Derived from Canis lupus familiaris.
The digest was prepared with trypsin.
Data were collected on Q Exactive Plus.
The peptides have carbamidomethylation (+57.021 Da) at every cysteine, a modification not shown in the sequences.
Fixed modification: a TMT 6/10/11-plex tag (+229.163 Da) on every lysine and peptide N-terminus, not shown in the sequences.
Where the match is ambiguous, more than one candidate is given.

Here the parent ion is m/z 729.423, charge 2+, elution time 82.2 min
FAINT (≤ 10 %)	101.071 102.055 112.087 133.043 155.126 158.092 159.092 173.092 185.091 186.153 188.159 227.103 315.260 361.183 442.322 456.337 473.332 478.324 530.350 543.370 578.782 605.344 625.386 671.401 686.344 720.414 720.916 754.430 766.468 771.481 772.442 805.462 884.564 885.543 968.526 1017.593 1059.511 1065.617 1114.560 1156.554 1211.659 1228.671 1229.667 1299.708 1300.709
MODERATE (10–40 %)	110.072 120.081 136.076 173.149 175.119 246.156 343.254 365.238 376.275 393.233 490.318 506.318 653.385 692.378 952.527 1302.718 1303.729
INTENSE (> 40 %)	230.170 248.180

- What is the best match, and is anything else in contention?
  YLFLSDNK [0.99]

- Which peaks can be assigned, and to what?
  {"y1": 376.275, "y2": 490.318, "y3": 605.344, "y4": 692.378, "y5": 805.462, "y6": 952.527, "y7": 1065.617, "b1": 393.233, "b2": 506.318, "b3": 653.385, "b4": 766.468, "b6": 968.526, "a1": 365.238, "a2": 478.324, "a3": 625.386, "prec-H2O++": 720.414, "prec-NH3++": 720.916, "immonium F": 120.081, "immonium Y": 136.076, "intact tag": 230.170}

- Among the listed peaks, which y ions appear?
  y1, y2, y3, y4, y5, y6 and y7.

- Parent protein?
  Leucine rich alpha-2-glycoprotein 1 (LRG1, A0A8I3NTN1), residues 247 to 254 (other genes whose proteins hold it: 1).